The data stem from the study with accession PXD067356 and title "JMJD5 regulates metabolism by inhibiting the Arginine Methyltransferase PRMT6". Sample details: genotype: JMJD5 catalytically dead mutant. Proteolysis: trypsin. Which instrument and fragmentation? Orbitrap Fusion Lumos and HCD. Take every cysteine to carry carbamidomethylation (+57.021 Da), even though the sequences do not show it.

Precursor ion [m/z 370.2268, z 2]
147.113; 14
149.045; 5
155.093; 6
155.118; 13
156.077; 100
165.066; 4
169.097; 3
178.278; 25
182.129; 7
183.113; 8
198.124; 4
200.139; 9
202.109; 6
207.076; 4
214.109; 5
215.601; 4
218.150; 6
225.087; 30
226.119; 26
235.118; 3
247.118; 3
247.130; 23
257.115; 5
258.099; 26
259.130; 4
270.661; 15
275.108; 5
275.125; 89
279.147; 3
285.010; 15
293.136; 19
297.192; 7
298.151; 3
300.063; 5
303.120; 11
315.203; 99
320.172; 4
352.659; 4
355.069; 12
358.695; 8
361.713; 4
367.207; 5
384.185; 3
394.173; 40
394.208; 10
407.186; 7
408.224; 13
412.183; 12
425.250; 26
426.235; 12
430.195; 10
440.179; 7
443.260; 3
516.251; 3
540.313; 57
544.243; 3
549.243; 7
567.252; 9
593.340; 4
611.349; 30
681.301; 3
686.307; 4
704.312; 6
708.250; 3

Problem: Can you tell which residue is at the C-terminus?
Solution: Lysine, written K.

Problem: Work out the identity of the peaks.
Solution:
147.113,y1
218.150,y2
315.203,y3
443.260,y4
540.313,y5
270.661,y5++
611.349,y6
200.139,b2
297.192,b3
425.250,b4
593.340,b6
426.235,y4-NH3
182.129,b2-H2O
183.113,b2-NH3
408.224,b4-NH3
361.713,precursor-NH3++
394.208,internal APQP

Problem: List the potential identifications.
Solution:
* KAPQPAK: 0.99

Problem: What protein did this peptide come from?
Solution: Protein deacetylase HDAC6 (HDAC6, Q9UBN7, Homo sapiens), residues 854 to 860.